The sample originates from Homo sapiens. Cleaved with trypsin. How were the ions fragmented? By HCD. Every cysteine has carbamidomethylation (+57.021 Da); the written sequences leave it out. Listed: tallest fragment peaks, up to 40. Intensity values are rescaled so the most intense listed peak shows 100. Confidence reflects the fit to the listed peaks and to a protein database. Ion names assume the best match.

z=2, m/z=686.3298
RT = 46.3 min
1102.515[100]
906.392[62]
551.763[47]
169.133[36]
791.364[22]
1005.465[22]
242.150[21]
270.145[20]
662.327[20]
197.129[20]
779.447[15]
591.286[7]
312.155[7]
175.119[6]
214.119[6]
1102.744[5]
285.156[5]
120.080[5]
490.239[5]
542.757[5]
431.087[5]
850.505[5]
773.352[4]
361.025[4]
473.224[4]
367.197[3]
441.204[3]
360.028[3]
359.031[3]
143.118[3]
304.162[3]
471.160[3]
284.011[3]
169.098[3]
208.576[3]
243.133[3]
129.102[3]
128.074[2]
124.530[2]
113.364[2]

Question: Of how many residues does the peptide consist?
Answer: The peptide is 12 residues long.

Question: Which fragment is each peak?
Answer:
y1 +R	175.119
y2 +E	304.162
y3 +W	490.239
y4 +T	591.286
y5 +A	662.327
y6 +E	791.364
y7 +D	906.392
y8 +V	1005.465
y9 +P	1102.515
y9^2+	551.763
b3 +[Acetyl]-GGL	270.145
b4 +P	367.197
y6-H2O	773.352
y9-H2O^2+	542.757
a3	242.150
internal-PV-CO	169.133
internal-PV	197.129
internal-PVD	312.155

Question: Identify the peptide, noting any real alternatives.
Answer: [Acetyl]-GGLPVDEATWER (99%)

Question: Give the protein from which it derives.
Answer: Tubulinyl-Tyr carboxypeptidase 1 (VASH1, Q7L8A9), residues 65 to 76.

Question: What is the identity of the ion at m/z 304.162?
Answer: Identity of m/z 304.162: y2 - the last 2 residues (ER), charge 1+.

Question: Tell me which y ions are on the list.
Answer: y1, y2, y3, y4, y5, y6, y7, y8 and y9.

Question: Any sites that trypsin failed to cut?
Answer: Missed cleavages: none.